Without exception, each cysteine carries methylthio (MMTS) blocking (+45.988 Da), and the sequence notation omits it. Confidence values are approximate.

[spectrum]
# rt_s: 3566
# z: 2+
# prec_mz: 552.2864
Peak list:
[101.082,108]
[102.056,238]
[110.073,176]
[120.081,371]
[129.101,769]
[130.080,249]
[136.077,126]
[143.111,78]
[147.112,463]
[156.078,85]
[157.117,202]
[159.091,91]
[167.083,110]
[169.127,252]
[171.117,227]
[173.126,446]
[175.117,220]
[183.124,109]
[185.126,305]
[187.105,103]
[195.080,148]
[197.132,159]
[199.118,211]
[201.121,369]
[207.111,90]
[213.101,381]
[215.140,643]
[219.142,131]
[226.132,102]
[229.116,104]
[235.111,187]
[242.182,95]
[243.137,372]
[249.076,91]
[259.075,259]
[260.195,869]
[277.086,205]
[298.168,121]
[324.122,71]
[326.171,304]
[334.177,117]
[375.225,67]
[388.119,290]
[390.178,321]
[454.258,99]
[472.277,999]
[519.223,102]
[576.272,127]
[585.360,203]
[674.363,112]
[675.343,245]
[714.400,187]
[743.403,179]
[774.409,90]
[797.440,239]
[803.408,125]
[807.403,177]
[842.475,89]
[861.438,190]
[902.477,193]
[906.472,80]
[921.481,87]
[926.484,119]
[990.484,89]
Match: IEM(ox)ELPDLK - 0.99
Modified residues: oxidation on M3
Calculated monoisotopic mass: 1102.5580 Da
Cleavages seen: 8 of 8
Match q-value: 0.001
Precursor neutral mass: 1102.558 Da
Stretches of unproven order: none
Peak annotations: {"147.112": "y1+ +K", "260.195": "y2+ +L", "375.225": "y3+ +D", "472.277": "y4+ +P", "585.360": "y5+ +L", "714.400": "y6+ +E", "861.438": "y7+ +M(ox)", "990.484": "y8+ +E", "243.137": "b2+ +IE", "129.101": "y1-H2O+", "454.258": "y4-H2O+", "797.440": "y7-CH4SO+", "926.484": "y8-CH4SO+", "326.171": "b3-CH4SO+", "215.140": "a2+", "102.056": "imm. E"}

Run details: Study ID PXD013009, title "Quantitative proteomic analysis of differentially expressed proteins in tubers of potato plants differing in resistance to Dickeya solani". The sample is from Solanum tuberosum. Experimental condition: material: tuber tissue. The proteins were cleaved with trypsin. Recorded on Q Exactive.